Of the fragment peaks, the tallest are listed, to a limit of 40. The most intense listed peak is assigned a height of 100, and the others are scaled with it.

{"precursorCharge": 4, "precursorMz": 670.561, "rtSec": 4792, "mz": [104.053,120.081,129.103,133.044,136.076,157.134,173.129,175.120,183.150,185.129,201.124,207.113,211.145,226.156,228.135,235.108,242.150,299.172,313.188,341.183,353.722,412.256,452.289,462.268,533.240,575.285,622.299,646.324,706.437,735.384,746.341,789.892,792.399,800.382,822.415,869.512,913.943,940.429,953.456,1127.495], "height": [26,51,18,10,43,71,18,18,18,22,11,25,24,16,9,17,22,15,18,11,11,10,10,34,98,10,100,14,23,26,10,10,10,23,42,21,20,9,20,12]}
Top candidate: FSPKDPDDDKFFQSAMSIC[+57.0215]SSLR with an M+1 precursor, probability 90%
Modified residues: carbamidomethylation on C19
Monoisotopic mass: 2677.2152 Da
Intensity explained: 43%
Protein: Small ribosomal subunit protein mS39 (PTCD3, Q96EY7)
Taxon: Homo sapiens
Measured neutral mass: 2678.215 Da (M+1 peak)
Residues the ladder does not order: F1-S2, P3-D5, P6-A15, S20-L22
Annotation:
mz,ion
622.299,y5
120.081,immonium F
822.415,y7
462.268,y4
104.053,immonium M
735.384,y6
207.113,a2
953.456,y8
175.120,y1
313.188,internal-SPK
235.108,b2
1127.495,b10-H2O
341.183,internal-PKD
575.285,b5
133.044,immonium C(cam)

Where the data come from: The sample was taken from Homo sapiens. Experimental condition: material: bladder tissue; method: LC-MS/MS, Q Exactive HF. The digest was prepared with trypsin. Fragmented by HCD.